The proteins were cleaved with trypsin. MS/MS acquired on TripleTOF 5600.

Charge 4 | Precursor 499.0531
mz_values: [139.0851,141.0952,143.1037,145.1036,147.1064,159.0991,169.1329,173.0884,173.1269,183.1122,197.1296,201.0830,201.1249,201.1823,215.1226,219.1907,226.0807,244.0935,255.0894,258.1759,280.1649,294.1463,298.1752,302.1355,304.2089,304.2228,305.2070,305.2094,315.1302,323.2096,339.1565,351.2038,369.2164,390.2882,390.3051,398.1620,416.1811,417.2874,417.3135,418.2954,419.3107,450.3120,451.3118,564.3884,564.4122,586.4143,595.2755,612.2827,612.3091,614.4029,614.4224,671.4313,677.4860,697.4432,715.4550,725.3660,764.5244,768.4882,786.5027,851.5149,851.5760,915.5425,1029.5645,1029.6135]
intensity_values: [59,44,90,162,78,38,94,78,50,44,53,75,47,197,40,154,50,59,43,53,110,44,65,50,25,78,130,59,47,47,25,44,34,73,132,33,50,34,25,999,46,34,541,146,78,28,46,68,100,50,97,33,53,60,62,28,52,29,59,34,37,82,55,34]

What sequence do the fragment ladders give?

The precursor ion (m/z 499.0531, charge 4+) has a neutral mass of 1992.183 Da.

Series: y; read from: C-terminus; start: water plus a proton (19.018):
y1 451.3118: +432.2940 = K(+304.21)
y2 564.4122: +113.1004 = L/I
y3 677.4860: +113.0738 = L/I
y4 764.5244: +87.0384 = S
y5 851.5760: +87.0516 = S
Mass difference, last y ion to MH+: 1141.61 = residues not identified by this step

Here is the b series, read from the N-terminus and starting from a proton (1.007):
b1 418.2954: +417.2881 = L/I with the terminal +304.21
b3 614.4224: +196.1270 = a gap, perhaps P + V
b4 715.4550: +101.0326 = T
b5 786.5027: +71.0477 = A
b6 915.5425: +129.0398 = E

The complement of y 851.5760 lies 227.08 from b 915.5425: residues not identified by this step

Result: [iTRAQ8plex]-L<gap 196.1270>TAE<gap 227.08>SSLLK[iTRAQ8plex], incomplete where a mass is shown. Each L may be isoleucine.

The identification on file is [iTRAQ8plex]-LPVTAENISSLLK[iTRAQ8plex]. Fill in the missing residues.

PV accounts for the 196.1270 gap (calc. 196.121).
NI accounts for the 227.08 gap (calc. 227.127).
Total: 1992.208 Da calculated, 1992.183 Da from the precursor.

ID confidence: high
Annotation:
m/z 169.1329: internal-PV-CO
m/z 173.0884: internal-TA
m/z 173.1269: internal-VT-CO
m/z 183.1122: internal-VT-H2O
m/z 197.1296: internal-PV
m/z 201.0830: internal-AE
m/z 201.1249: internal-VT
m/z 226.0807: internal-EN-H2O
m/z 244.0935: internal-EN
m/z 280.1649: internal-PVT-H2O
m/z 298.1752: internal-PVT
m/z 302.1355: internal-TAE
m/z 305.2094: tag ion
m/z 315.1302: internal-AEN
m/z 369.2164: internal-PVTA
m/z 390.3051: a1
m/z 416.1811: internal-TAEN
m/z 417.2874: y5-H2O^2+
m/z 418.2954: b1
m/z 451.3118: y1
m/z 564.4122: y2
m/z 586.4143: a3
m/z 614.4224: b3
m/z 677.4860: y3
m/z 697.4432: b4-H2O
m/z 715.4550: b4
m/z 764.5244: y4
m/z 768.4882: b5-H2O
m/z 786.5027: b5
m/z 851.5760: y5
m/z 915.5425: b6
m/z 1029.5645: b7